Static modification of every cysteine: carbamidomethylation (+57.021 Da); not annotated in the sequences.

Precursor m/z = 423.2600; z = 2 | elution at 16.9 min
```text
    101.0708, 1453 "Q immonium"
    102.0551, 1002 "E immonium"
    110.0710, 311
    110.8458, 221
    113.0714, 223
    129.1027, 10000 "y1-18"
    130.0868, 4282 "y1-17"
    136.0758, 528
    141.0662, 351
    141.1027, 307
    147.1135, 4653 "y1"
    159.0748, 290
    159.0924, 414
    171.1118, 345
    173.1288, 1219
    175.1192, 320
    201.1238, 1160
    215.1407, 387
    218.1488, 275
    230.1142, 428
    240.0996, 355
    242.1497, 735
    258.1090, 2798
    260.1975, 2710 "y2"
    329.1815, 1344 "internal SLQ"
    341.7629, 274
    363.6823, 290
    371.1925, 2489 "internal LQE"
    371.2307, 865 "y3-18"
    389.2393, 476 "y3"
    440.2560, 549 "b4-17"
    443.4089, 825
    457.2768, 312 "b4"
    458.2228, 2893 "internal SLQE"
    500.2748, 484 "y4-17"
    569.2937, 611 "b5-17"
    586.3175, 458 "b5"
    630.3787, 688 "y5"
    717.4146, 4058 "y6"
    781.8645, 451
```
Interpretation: KSLQEIK (50%) or KSLQELK (50%)
Leucine and isoleucine cannot be told apart here.
Neutral mass: 844.505 Da

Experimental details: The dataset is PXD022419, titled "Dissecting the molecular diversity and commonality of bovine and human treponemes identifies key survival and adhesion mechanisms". Enzyme used for proteolysis: trypsin. Instrument | Q Exactive.